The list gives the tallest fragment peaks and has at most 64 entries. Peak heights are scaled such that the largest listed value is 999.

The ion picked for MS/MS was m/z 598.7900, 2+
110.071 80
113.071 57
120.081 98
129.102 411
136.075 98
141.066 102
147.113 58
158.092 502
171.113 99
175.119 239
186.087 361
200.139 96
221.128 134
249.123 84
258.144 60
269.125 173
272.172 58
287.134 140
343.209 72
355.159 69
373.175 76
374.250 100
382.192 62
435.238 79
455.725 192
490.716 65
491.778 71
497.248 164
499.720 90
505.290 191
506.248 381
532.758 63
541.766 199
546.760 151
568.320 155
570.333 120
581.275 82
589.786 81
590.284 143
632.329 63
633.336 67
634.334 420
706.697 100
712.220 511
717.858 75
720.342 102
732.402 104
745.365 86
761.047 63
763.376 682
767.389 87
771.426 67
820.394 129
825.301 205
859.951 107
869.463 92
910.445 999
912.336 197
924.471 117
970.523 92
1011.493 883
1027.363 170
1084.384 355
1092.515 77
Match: NATFEEMAKR (confidence 0.99)
Chemical formula: C50H81N15O17S
Precursor error: -0.1 ppm
Share of listed intensity explained: 56%
Bonds covered: 8 of 9
Protein's organism: Akkermansia muciniphila
Measured neutral mass: 1195.565 Da
Stretches of unproven order: A8-K9
Fragment assignments: 175.12 y1 | 374.25 y3 | 505.29 y4 | 634.33 y5 | 763.38 y6 | 382.19 y6++ | 910.45 y7 | 455.73 y7++ | 1011.49 y8 | 506.25 y8++ | 541.77 y9++ | 186.09 b2 | 287.13 b3 | 745.37 y6-H2O | 497.25 y8-H2O++ | 532.76 y9-H2O++ | 269.13 b3-H2O | 158.09 a2 | 589.79 prec-H2O++ | 200.14 int AK | 221.13 int TF-CO | 249.12 int TF | 120.08 imm. F

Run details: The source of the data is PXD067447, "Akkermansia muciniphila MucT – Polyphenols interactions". The origin of the sample is Akkermansia muciniphila ATCC BAA-835. Sample details: strain: MucT (ATCC BAA-835); material: cells; medium: basal medium; treatment: vehicle control; time: 21 h. Protein cleavage by trypsin. Setup: Orbitrap Exploris 480, HCD.